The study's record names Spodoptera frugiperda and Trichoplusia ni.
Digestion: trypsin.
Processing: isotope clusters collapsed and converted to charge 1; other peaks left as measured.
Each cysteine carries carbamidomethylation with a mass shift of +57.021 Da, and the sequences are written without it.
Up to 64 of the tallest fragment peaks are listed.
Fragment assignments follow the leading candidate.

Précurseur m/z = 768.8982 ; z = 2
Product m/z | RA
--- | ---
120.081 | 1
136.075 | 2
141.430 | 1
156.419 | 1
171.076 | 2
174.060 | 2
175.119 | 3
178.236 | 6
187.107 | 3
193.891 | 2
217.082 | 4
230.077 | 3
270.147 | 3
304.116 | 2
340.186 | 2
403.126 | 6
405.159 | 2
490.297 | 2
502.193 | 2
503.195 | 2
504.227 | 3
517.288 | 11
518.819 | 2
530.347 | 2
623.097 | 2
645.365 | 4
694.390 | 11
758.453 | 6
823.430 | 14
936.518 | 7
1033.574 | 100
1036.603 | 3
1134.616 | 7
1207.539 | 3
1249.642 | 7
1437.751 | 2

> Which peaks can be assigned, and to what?
175.119 is y1, 490.297 is y4, 694.390 is y6, 823.430 is y7, 936.518 is y8, 1033.574 is y9, 517.288 is y9²⁺, 1134.616 is y10, 1249.642 is y11, 187.107 is b2, 504.227 is b5, 270.147 is b3-H2O, 217.082 is int(TD), 304.116 is int(STD), 340.186 is int(PLE), 405.159 is int(STDT), 120.081 is immonium F

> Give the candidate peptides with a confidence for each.
VSTDTPLEGFTLTR
Conf.: 99%

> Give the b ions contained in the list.
b2 and b5.

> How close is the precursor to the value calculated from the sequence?
Compared with the calculated m/z (768.8988), the error amounts to -0.8 ppm.

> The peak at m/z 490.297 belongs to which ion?
The identity of the m/z 490.297 peak is y4: the last 4 residues (TLTR), charge 1+.